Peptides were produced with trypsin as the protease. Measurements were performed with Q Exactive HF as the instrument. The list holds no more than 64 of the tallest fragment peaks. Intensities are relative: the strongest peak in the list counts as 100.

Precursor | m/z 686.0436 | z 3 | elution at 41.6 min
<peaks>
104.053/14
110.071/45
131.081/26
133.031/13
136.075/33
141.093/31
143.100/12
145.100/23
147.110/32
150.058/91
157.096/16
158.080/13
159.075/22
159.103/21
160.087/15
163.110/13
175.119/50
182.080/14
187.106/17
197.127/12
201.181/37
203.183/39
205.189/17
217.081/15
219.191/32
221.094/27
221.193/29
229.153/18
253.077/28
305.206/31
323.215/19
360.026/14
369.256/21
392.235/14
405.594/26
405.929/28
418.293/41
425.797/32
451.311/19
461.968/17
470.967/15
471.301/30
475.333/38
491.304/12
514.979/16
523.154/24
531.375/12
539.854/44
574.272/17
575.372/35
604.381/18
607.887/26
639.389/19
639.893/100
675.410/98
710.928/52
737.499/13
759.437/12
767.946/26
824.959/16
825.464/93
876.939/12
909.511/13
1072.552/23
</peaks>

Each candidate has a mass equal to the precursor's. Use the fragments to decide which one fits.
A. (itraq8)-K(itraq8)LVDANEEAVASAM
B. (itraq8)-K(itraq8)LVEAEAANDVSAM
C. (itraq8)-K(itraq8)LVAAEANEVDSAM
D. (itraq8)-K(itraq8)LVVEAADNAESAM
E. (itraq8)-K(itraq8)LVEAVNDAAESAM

Candidate B. Match counts for b and y ions: 6 for A, 13 for B, 7 for C, 6 for D and 8 for E.

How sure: near certain, 99%
Assignments: 150.06 is y1; 221.09 is y2; 737.50 is b1; 369.26 is b1^2; 425.80 is b2^2; 475.33 is b3^2; 539.85 is b4^2; 575.37 is b5^2; 639.89 is b6^2; 675.41 is b7^2; 710.93 is b8^2; 767.95 is b9^2; 825.46 is b10^2; 759.44 is b9-NH3^2; 909.51 is b12-H2O^2; 104.05 is imm. M